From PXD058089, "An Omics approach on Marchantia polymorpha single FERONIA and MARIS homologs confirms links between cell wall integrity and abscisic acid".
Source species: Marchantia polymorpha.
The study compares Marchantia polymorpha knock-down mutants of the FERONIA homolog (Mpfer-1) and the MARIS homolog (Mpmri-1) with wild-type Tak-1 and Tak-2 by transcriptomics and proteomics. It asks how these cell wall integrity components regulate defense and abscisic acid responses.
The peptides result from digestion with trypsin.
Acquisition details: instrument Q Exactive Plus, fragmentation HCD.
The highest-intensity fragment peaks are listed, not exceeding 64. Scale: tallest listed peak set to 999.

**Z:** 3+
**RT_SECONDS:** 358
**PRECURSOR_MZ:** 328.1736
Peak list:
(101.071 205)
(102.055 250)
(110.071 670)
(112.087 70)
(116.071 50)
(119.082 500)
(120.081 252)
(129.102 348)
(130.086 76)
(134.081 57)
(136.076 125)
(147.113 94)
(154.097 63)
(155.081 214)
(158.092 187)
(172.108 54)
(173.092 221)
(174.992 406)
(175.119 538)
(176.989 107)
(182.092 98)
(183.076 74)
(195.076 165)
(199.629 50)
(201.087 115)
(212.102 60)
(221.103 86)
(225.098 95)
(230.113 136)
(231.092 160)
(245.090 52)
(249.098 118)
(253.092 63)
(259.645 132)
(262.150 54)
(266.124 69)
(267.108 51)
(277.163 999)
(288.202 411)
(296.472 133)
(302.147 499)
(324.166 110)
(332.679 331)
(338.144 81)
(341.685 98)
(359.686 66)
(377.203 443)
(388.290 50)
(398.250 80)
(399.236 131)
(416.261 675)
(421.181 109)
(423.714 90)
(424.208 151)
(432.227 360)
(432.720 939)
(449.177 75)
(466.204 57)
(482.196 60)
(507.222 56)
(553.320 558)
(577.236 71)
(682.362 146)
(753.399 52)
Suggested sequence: TQAEHQLR [near certain]
Modified residues: none; Molecular formula: C40H67N15O14; Calculated mass: 981.4992 Da; Share of listed intensity explained: 63%; Residues whose order the peaks leave open: T1-Q2
Peak labels:
175.119: y1
288.202: y2
416.261: y3
553.320: y4
277.163: y4++
682.362: y5
341.685: y5++
753.399: y6
377.203: y6++
230.113: b2
158.092: y1-NH3
398.250: y3-H2O
399.236: y3-NH3
332.679: y5-H2O++
432.227: y7-H2O++
432.720: y7-NH3++
212.102: b2-H2O
173.092: int AE-CO
183.076: int AE-H2O
201.087: int AE
249.098: int EH-H2O
266.124: int HQ
267.108: int EH
338.144: int AEH
466.204: int QAEH
101.071: immonium Q
102.055: immonium E
110.071: immonium H
112.087: immonium R-NH3